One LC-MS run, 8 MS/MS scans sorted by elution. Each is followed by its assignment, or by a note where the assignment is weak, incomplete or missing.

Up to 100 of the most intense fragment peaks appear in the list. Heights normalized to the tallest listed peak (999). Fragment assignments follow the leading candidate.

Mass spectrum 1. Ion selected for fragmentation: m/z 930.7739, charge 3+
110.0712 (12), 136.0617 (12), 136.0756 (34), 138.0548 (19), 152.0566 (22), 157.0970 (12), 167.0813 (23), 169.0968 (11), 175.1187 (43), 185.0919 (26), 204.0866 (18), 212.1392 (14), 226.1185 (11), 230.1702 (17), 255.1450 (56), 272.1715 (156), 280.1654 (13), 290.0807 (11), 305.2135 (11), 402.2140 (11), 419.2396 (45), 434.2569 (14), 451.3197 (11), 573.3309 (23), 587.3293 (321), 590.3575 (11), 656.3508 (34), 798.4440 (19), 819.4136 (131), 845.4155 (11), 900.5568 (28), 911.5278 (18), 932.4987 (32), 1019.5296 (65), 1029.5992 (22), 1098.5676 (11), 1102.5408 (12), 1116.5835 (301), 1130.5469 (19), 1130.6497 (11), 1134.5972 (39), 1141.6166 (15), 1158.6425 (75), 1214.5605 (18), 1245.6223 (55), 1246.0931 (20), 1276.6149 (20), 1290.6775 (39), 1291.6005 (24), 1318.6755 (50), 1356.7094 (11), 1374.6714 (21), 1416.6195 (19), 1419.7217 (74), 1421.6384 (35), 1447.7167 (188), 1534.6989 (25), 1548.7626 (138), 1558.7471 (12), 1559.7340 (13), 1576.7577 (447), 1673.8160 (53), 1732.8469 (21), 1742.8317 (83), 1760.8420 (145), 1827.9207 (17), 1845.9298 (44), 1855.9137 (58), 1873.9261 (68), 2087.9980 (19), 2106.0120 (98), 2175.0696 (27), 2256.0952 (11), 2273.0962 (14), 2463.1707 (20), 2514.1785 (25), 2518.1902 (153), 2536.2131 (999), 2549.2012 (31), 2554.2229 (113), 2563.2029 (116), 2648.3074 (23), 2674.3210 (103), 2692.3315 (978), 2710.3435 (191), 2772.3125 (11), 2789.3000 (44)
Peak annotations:
- y1 +R, 175.1187
- y2 +P, 272.1715
- y3 +F, 419.2396
- y5 +PA, 587.3293
- y10, 1214.5605
- b1 +(tmtpro)-E, 434.2569
- b2 +R, 590.3575
- b6, 1029.5992
- b7 +E, 1158.6425
- b8 +C(cam), 1318.6755
- b9 +E, 1447.7167
- b10 +E, 1576.7577
- b11 +P, 1673.8160
- b12 +S, 1760.8420
- b13 +I, 1873.9261
- y2-17, 255.1450
- y3-17, 402.2140
- y6-98, 656.3508
- y7-98, 819.4136
- y8-98, 932.4987
- y9-98, 1019.5296
- y10-98, 1116.5835
- y11-98, 1245.6223
- y12-98, 1374.6714
- y13-98, 1534.6989
- b2-17, 573.3309
- b4-17, 798.4440
- b5-17, 911.5278
- b7-17, 1141.6166
- b10-18, 1558.7471
- b10-17, 1559.7340
- b12-18, 1742.8317
- b13-18, 1855.9137
- b15-98, 2106.0120
- a7, 1130.6497
- a8, 1290.6775
- a9, 1419.7217
- a10, 1548.7626
- a12, 1732.8469
- a13, 1845.9298
- internal PS-28, 157.0970
- internal PS-18, 167.0813
- internal PA, 169.0968
- internal PS, 185.0919
- internal PQ, 226.1185
- internal EC(cam), 290.0807
- Y immonium, 136.0756
- intact tag, 305.2135
Plausible peptides:
- (tmtpro)-ERPQLTEC(cam)EEPSIYS(ph)PAFPR 99%
Modifications: a TMTpro tag on the N-terminus, carbamidomethylation on C8 and phosphorylation on S15
Theoretical neutral mass: 2789.3056 Da

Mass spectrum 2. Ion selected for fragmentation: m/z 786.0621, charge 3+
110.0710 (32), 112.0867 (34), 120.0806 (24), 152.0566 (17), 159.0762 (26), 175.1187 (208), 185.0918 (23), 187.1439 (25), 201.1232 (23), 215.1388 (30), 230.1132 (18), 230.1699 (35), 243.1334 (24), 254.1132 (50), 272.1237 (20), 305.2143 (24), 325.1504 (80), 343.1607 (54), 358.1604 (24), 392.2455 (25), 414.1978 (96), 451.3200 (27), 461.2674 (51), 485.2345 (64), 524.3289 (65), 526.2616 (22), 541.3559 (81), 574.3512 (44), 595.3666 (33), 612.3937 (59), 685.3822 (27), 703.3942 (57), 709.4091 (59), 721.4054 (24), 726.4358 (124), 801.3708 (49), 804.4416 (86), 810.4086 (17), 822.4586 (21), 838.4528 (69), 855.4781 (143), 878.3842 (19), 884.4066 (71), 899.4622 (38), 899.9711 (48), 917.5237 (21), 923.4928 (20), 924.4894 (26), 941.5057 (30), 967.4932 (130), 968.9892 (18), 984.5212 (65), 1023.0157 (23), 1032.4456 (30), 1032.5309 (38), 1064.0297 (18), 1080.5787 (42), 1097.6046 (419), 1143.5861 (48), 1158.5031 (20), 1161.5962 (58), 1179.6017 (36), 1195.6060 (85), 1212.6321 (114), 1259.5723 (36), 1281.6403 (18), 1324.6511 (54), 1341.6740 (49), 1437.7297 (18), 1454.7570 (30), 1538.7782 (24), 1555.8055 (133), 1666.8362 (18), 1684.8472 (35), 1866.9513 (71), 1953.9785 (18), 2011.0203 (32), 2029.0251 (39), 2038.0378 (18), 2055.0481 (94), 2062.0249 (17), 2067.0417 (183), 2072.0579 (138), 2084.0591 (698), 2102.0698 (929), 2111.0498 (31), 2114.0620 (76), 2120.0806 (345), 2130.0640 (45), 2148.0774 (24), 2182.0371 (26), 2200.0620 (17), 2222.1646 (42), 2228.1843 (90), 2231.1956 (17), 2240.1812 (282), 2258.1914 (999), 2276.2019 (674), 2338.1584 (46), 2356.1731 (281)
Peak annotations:
- y1 +R, 175.1187
- y4 +PLR, 541.3559
- y5 +A, 612.3937
- y6 +N, 726.4358
- y7 +E, 855.4781
- y8 +E, 984.5212
- y9 +I, 1097.6046
- y10 +D, 1212.6321
- y11 +E, 1341.6740
- y12 +L, 1454.7570
- y13 +T, 1555.8055
- y14 +E, 1684.8472
- y15^2+ +L, 899.4622
- b1 +(tmtpro)-S, 392.2455
- b4 +S(ph)LE, 801.3708
- b8, 1259.5723
- y4-17, 524.3289
- y5-17, 595.3666
- y6-17, 709.4091
- y7-17, 838.4528
- y8-17, 967.4932
- y9-17, 1080.5787
- y10-17, 1195.6060
- y11-17, 1324.6511
- y12-17, 1437.7297
- y13-17, 1538.7782
- y14-18, 1666.8362
- y16-98, 1866.9513
- b2-98, 461.2674
- b3-98, 574.3512
- b4-98, 703.3942
- b5-98, 804.4416
- b5-18, 884.4066
- b6-98, 917.5237
- b8-98, 1161.5962
- p, 2356.1731
- internal LED, 358.1604
- R-17 immonium, 112.0867
- intact tag, 305.2143
- y15^2+ 13C, 899.9711
Plausible peptides:
- (tmtpro)-SS(ph)LETLEDIEENAPLRR 95%
Modifications: a TMTpro tag on the N-terminus and phosphorylation on S2
Theoretical neutral mass: 2355.1644 Da
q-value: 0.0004

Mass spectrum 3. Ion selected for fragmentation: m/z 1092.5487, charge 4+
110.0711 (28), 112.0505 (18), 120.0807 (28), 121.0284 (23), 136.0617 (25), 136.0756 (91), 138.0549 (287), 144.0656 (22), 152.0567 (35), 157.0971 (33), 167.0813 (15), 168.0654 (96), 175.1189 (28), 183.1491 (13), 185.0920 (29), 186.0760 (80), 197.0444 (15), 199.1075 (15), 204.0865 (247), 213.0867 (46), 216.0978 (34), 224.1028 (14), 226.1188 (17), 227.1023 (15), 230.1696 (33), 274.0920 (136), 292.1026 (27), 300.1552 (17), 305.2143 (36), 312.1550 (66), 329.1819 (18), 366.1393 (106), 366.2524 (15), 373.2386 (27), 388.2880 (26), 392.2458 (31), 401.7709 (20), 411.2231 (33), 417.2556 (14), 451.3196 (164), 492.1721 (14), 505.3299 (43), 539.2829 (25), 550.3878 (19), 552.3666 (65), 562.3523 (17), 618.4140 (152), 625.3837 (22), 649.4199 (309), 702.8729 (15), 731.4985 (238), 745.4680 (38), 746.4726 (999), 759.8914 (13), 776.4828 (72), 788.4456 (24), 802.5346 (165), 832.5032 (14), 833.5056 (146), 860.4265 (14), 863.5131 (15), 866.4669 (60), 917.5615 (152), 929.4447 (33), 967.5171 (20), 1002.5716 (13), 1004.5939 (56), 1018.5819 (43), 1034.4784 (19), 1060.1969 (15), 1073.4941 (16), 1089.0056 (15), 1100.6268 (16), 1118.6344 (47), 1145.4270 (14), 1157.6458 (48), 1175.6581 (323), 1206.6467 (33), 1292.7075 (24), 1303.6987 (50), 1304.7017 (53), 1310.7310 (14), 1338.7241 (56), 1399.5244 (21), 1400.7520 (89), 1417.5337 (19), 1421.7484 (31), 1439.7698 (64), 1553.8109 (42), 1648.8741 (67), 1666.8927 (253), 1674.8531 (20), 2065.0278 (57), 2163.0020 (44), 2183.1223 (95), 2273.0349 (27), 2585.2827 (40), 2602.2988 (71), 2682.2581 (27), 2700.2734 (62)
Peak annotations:
- y1 +K(tmtpro), 451.3196
- y2 +T, 552.3666
- y3 +P, 649.4199
- y4 +P, 746.4726
- y5 +S, 833.5056
- y5^2+, 417.2556
- y7 +GQ, 1018.5819
- y13, 1674.8531
- y17, 2163.0020
- b1 +(tmtpro)-S, 392.2458
- b2 +L, 505.3299
- b3 +L, 618.4140
- b4 +L, 731.4985
- b5 +A, 802.5346
- b6 +D, 917.5615
- b7 +S, 1004.5939
- b8 +N, 1118.6344
- b9 +G, 1175.6581
- b10 +Y, 1338.7241
- b11 +T, 1439.7698
- b12 +N, 1553.8109
- b13 +L, 1666.8927
- y17-98, 2065.0278
- y17-17^2+, 1073.4941
- y18-18, 2273.0349
- b8-18, 1100.6268
- b9-18, 1157.6458
- b11-18, 1421.7484
- b13-18, 1648.8741
- a10, 1310.7310
- internal PS-28, 157.0971
- internal PS-18, 167.0813
- internal PS, 185.0920
- internal PT, 199.1075
- internal PD, 213.0867
- internal TN, 216.0978
- internal QP, 226.1188
- internal LAD, 300.1552
- internal PDV, 312.1550
- internal TNL, 329.1819
- internal PDVV, 411.2231
- internal PDVVQ, 539.2829
- H immonium, 110.0711
- Y immonium, 136.0756
- intact tag, 305.2143
Plausible peptides:
- (tmtpro)-SLLLADSNGYTNLPDVVQPSHS(ph)PTENSQGQSPPTK(tmtpro) 75%
- (tmtpro)-SLLLADSNGYTNLPDVVQPS(ph)HSPTENSQGQSPPTK(tmtpro) 20%

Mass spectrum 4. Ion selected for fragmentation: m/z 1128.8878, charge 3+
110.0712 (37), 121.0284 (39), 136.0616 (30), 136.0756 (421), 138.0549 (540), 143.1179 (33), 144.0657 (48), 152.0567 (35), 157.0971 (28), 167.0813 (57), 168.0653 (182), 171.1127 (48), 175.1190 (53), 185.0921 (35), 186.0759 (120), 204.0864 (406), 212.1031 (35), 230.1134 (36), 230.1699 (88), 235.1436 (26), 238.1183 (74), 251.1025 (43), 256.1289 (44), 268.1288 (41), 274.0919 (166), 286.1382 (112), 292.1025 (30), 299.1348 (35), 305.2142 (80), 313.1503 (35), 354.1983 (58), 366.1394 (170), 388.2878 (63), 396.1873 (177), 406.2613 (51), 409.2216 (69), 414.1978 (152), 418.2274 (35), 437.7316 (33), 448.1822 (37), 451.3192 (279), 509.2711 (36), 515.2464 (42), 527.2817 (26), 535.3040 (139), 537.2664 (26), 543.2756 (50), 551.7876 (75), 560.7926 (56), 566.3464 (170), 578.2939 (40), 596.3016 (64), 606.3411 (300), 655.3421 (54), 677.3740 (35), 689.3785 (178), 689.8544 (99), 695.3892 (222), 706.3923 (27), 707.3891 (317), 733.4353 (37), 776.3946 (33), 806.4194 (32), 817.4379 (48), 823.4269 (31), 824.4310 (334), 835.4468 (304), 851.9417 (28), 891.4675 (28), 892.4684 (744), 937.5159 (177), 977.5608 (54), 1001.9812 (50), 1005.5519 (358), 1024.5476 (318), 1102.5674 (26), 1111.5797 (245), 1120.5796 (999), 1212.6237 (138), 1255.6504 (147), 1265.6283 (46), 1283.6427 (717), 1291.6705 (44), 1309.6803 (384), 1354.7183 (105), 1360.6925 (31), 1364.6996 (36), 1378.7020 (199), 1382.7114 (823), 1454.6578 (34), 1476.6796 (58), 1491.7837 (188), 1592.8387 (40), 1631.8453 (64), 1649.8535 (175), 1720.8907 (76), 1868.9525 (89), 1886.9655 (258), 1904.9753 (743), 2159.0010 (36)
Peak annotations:
- y1 +K(tmtpro), 451.3192
- y2 +D, 566.3464
- y3 +E, 695.3892
- y4 +E, 824.4310
- y5 +L, 937.5159
- y6 +S, 1024.5476
- y7 +S, 1111.5797
- y8 +T, 1212.6237
- y9 +P, 1309.6803
- y9^2+, 655.3421
- y10 +S(ph), 1476.6796
- y16^2+, 1001.9812
- b1 +(tmtpro)-T, 406.2613
- b2 +E, 535.3040
- b3 +A, 606.3411
- b4 +T, 707.3891
- b5 +Q, 835.4468
- b6 +G, 892.4684
- b7 +L, 1005.5519
- b8 +D, 1120.5796
- b9 +Y, 1283.6427
- b10 +V, 1382.7114
- y3-18, 677.3740
- y4-18, 806.4194
- y9-18, 1291.6705
- y10-98, 1378.7020
- y10-98^2+, 689.8544
- y11-98, 1491.7837
- y12-98, 1592.8387
- y13-98, 1649.8535
- y14-98, 1720.8907
- y16-98, 1904.9753
- b4-18, 689.3785
- b5-18, 817.4379
- b8-18, 1102.5674
- b9-18, 1265.6283
- b10-18, 1364.6996
- a7, 977.5608
- a9, 1255.6504
- a10, 1354.7183
- internal GL-28, 143.1179
- internal PS-28, 157.0971
- internal PS-18, 167.0813
- internal GL, 171.1127
- internal PS, 185.0921
- internal TQ-18, 212.1031
- internal TQ, 230.1134
- internal PSA-18, 238.1183
- internal PSA, 256.1289
- internal GLD, 286.1382
- internal PSAG, 313.1503
- internal QGLD, 414.1978
- internal PSAGTI, 527.2817
- Y immonium, 136.0756
- intact tag, 305.2142
Plausible peptides:
- (tmtpro)-TEATQGLDYVPSAGTIS(ph)PTSSLEEDK(tmtpro) 99%
Modifications: a TMTpro tag on the N-terminus, phosphorylation on S17 and a TMTpro tag on K26
Theoretical neutral mass: 3383.6518 Da
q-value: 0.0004

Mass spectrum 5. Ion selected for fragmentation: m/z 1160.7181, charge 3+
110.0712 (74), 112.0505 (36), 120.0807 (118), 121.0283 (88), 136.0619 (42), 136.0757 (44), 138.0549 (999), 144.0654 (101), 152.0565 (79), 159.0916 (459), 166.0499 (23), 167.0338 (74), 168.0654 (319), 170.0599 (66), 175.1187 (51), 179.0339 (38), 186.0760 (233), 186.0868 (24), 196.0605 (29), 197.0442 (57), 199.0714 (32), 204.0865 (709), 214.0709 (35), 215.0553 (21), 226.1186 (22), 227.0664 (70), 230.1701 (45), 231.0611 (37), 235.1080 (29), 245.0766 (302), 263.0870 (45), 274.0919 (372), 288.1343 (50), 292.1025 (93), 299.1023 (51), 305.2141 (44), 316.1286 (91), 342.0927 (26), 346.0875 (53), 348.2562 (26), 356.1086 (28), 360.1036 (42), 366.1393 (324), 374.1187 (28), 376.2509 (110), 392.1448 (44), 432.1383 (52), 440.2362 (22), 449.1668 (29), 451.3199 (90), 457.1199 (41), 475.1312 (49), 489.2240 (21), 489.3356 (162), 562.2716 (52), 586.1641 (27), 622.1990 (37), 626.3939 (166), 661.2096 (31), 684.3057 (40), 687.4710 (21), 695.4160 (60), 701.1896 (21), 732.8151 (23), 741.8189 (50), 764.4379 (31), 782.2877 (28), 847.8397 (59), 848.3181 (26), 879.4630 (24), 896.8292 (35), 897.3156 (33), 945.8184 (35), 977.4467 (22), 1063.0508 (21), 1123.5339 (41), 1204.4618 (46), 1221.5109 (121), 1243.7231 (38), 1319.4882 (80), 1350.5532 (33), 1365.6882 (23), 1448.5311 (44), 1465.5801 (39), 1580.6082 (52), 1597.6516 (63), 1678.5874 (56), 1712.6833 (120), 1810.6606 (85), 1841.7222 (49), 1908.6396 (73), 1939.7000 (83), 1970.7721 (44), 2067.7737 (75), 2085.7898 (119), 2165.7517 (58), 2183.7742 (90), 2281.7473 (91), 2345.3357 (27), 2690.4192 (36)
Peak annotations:
- y2 +ED, 263.0870
- y3 +W, 449.1668
- b1 +(tmtpro)-A, 376.2509
- b2 +I, 489.3356
- b3 +H, 626.3939
- b7, 1204.4618
- b8 +D, 1319.4882
- b9 +E, 1448.5311
- b10^2+ +D, 782.2877
- b11 +D, 1678.5874
- b12^2+ +D, 897.3156
- b13 +D, 1908.6396
- b16 +EED, 2281.7473
- y2-18, 245.0766
- b4-98, 695.4160
- b6-98, 977.4467
- b6-98^2+, 489.2240
- b8-98, 1221.5109
- b9-98, 1350.5532
- b10-98, 1465.5801
- b11-98, 1580.6082
- b12-98^2+, 848.3181
- b13-98, 1810.6606
- b13-18^2+, 945.8184
- b14-98, 1939.7000
- b16-98, 2183.7742
- a1, 348.2562
- internal DED-18, 342.0927
- internal DDD, 346.0875
- internal EDE-18, 356.1086
- internal DED, 360.1036
- internal EDE, 374.1187
- internal EDF, 392.1448
- internal DEDD, 475.1312
- H immonium, 110.0712
- F immonium, 120.0807
- W immonium, 159.0916
- intact tag, 305.2141
Plausible peptides:
- (tmtpro)-AIHS(ph)S(ph)DEDEDDDDEEDFEDDDEWED 99%
Modifications: a TMTpro tag on the N-terminus, phosphorylation on S4 and phosphorylation on S5
Theoretical neutral mass: 3479.1368 Da
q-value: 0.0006

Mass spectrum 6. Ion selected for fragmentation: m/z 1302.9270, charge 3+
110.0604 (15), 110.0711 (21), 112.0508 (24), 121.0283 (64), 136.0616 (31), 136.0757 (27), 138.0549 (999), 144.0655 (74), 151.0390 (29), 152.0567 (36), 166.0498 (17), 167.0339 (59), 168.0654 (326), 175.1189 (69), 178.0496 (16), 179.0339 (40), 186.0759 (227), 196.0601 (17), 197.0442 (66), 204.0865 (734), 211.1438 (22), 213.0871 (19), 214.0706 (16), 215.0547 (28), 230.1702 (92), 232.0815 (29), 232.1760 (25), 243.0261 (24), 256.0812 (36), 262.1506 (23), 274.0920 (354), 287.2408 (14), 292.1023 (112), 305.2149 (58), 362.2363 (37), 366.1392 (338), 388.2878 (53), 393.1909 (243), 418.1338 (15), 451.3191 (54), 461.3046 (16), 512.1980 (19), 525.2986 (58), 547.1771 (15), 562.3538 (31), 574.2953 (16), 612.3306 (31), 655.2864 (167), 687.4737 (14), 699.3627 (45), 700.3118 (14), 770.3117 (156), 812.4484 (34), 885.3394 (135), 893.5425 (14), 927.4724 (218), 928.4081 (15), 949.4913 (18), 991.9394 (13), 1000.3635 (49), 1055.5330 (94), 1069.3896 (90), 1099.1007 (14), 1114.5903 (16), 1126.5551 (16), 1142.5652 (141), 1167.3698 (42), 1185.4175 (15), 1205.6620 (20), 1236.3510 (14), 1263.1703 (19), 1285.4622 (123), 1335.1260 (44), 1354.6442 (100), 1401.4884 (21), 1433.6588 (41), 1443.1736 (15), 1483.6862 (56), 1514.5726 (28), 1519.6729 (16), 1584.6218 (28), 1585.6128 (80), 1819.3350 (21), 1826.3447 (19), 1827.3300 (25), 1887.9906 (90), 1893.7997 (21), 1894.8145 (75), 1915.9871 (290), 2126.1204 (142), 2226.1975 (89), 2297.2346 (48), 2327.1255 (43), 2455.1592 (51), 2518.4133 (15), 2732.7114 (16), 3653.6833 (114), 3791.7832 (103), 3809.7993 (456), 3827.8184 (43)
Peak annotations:
- y1 +R, 175.1189
- y2 +S, 262.1506
- y3 +M, 393.1909
- y5 +FD, 655.2864
- y6 +D, 770.3117
- y7 +D, 885.3394
- y8 +D, 1000.3635
- y9 +S(ph), 1167.3698
- b1 +(tmtpro)-G, 362.2363
- b2 +Y, 525.2986
- b3 +S, 612.3306
- b4 +S, 699.3627
- b5 +L, 812.4484
- b6 +D, 927.4724
- b7 +Q, 1055.5330
- b8 +S, 1142.5652
- b10 +PD, 1354.6442
- b11 +E, 1483.6862
- b12 +K(tmtpro), 1915.9871
- b14 +PL, 2126.1204
- y9-98, 1069.3896
- y11-98, 1285.4622
- y14-98, 1584.6218
- y17-98, 1893.7997
- y19-98, 2455.1592
- b12-18^2+, 949.4913
- a12, 1887.9906
- Y immonium, 136.0757
- intact tag, 305.2149
Plausible peptides:
- (tmtpro)-GYSSLDQSPDEK(tmtpro)PLVALDTDS(ph)DDDFDMSR 99%
Modifications: a TMTpro tag on the N-terminus, a TMTpro tag on K12 and phosphorylation on S21
Theoretical neutral mass: 3905.7687 Da
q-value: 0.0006

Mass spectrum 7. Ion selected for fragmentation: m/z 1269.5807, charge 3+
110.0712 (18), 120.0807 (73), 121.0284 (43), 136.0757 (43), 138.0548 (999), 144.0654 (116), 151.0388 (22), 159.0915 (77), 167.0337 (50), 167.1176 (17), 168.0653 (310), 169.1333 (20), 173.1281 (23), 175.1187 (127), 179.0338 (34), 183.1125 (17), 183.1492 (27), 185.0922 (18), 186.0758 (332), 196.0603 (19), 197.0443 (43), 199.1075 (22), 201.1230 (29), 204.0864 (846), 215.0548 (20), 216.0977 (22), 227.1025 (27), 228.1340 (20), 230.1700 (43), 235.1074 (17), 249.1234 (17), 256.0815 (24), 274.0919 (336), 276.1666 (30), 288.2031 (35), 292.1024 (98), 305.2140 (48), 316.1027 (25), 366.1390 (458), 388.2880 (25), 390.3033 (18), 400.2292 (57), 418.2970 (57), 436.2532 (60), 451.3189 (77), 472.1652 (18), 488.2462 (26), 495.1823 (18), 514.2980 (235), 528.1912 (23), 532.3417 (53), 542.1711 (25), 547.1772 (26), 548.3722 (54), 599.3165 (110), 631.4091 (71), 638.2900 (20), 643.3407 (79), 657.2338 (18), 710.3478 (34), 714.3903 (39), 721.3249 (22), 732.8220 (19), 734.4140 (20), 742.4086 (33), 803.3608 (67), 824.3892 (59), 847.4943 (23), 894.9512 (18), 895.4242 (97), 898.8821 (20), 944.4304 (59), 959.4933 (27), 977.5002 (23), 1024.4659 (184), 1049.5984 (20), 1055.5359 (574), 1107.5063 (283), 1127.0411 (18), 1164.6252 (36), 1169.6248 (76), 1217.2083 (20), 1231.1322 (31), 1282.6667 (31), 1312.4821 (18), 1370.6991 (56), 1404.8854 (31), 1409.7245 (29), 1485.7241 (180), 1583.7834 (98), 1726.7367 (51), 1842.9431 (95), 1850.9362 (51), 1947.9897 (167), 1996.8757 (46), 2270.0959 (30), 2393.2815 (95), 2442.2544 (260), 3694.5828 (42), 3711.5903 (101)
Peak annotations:
- y1 +R, 175.1187
- y2 +L, 288.2031
- y4 +PE, 514.2980
- y5 +E, 643.3407
- y6 +V, 742.4086
- y9 +PSE, 1055.5359
- y11 +NL, 1282.6667
- y14 +VDS, 1583.7834
- b4, 710.3478
- b5 +N, 824.3892
- b6 +A, 895.4242
- b7 +E, 1024.4659
- b8-98, 1107.5063
- internal PSGDD, 472.1652
- F immonium, 120.0807
- intact tag, 305.2140
Plausible peptides:
- (tmtpro)-SC(cam)GTNAET(ph)PSGDDFSLSLVDSNLPSEVEPELR 70%
- (tmtpro)-SC(cam)GTNAETPS(ph)GDDFSLSLVDSNLPSEVEPELR 5%
- (tmtpro)-SC(cam)GTNAETPSGDDFSLS(ph)LVDSNLPSEVEPELR 5%
- anything else 20%

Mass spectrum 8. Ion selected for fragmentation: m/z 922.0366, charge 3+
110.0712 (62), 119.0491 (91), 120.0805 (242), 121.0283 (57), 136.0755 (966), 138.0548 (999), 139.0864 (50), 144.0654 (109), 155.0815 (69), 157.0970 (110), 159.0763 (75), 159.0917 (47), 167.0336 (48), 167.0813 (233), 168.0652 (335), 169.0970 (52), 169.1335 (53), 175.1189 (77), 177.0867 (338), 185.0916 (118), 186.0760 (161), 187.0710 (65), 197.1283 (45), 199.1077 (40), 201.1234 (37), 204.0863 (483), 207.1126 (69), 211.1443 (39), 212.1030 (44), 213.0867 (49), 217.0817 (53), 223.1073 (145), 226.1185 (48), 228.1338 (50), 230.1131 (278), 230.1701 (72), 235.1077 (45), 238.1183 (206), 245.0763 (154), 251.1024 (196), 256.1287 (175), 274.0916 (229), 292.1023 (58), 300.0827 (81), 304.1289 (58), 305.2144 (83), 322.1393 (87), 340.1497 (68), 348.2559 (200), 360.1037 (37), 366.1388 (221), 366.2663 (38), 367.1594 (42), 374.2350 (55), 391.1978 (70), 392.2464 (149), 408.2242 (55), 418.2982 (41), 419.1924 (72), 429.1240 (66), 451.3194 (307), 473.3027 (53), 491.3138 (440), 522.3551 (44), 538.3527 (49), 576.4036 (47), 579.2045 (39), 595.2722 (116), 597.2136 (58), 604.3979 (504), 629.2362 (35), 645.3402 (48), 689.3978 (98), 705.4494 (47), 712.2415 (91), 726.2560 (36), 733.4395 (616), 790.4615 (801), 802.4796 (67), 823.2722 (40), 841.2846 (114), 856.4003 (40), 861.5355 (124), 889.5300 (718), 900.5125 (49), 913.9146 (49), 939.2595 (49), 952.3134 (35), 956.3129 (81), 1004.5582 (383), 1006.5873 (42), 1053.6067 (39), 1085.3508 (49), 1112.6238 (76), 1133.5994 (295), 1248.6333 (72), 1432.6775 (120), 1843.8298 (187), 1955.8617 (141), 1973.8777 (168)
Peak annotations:
- y2 +SA, 177.0867
- y3 +Y, 340.1497
- y6 +PSA, 595.2722
- b1 +(tmtpro)-S, 392.2464
- b2 +V, 491.3138
- b3 +I, 604.3979
- b4 +E, 733.4395
- b5 +G, 790.4615
- b6 +V, 889.5300
- b7 +D, 1004.5582
- b8 +E, 1133.5994
- b9 +D, 1248.6333
- y2-18, 159.0763
- y3-18, 322.1393
- b2-18, 473.3027
- b11-98, 1432.6775
- a3, 576.4036
- a4, 705.4494
- a6, 861.5355
- internal PSA-18, 238.1183
- internal PSA, 256.1287
- internal DED, 360.1037
- internal PSAY, 419.1924
- Y immonium, 136.0755
- intact tag, 305.2144
Plausible peptides:
- (tmtpro)-SVIEGVDEDS(ph)DLS(ph)DDEPSAYSA 85%
- (tmtpro)-SVIEGVDEDS(ph)DLSDDEPS(ph)AYSA 10%
Modifications: a TMTpro tag on the N-terminus, phosphorylation on S10 and phosphorylation on S13
Theoretical neutral mass: 2763.0897 Da
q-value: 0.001

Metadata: Source organism: Rattus norvegicus. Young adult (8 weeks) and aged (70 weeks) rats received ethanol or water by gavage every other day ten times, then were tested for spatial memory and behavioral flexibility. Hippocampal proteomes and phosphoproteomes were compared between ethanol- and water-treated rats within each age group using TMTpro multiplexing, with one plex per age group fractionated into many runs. Sample conditions: material: hippocampus; time: young adult (8 weeks old at start); extract: phosphopeptide enrichment; tmt mix: ethanol gavage and water gavage rats; fraction: 10. Proteins were subjected to digestion with trypsin. The instrument in this experiment was Q Exactive HF.